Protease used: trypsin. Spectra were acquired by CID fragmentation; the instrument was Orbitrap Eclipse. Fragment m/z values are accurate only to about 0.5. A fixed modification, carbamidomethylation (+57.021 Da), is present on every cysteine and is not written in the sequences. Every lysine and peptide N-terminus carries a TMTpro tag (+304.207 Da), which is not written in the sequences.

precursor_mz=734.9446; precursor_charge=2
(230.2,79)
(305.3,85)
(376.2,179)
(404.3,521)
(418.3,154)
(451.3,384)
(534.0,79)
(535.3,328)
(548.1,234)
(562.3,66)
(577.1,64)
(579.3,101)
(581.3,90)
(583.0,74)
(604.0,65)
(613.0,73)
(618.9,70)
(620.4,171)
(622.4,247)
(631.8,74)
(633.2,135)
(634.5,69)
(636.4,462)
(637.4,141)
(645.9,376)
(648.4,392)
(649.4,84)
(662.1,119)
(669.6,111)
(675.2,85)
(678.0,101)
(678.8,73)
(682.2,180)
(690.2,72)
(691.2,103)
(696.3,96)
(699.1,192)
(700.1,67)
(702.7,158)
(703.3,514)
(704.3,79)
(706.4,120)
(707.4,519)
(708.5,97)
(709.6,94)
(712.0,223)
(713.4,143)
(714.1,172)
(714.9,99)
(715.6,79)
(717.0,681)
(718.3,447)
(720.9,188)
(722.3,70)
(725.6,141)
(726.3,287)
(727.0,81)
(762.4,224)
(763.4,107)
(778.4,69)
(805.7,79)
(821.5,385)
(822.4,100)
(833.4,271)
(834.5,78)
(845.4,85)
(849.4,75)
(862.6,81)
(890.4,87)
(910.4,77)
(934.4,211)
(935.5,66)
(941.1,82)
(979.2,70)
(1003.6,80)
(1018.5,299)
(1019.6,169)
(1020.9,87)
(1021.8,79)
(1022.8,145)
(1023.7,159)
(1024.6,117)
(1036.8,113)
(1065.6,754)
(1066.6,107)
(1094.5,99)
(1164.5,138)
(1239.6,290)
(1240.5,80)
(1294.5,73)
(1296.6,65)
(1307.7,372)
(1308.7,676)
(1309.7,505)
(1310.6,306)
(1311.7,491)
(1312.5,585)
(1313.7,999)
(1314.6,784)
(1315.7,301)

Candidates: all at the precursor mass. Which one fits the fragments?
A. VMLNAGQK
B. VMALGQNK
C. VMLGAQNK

The answer is VMLNAGQK, option A. Matched b and y ions: 14 for A, 7 for B and 8 for C.

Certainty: 99%
Fragment annotation: {"a1": 376.2, "b1": 404.3, "y1": 451.3, "b2": 535.3, "y2-NH3": 562.3, "y2": 579.3, "a3": 620.4, "y3": 636.4, "y3 iso1": 637.4, "b3": 648.4, "b3 iso1": 649.4, "y4": 707.4, "y4 iso1": 708.5, "b4": 762.4, "b4 iso1": 763.4, "y5": 821.5, "y5 iso1": 822.4, "b5": 833.4, "b5 iso1": 834.5, "b6": 890.4, "y6": 934.4, "y6 iso1": 935.5, "b7": 1018.5, "b7 iso1": 1019.6, "y7": 1065.6, "y7 iso1": 1066.6}